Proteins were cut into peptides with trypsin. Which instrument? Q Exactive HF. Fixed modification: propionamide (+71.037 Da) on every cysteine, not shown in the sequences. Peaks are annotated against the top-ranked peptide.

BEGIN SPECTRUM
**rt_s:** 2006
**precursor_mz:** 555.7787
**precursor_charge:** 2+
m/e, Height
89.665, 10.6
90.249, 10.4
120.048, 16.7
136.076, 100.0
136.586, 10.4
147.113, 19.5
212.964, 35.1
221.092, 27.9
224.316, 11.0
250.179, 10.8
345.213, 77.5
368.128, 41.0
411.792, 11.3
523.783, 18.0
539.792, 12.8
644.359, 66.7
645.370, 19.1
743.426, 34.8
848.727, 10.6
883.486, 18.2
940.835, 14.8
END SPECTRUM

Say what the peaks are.
136.076: imm(Y)
147.113: y1+
221.092: b2+
345.213: y3+
368.128: b3+
523.783: parent-CH4SO++
644.359: y6+
743.426: y7+
883.486: y9-CH4SO+

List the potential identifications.
1. YGM[+15.9949]VGLEPTK	secure, 99%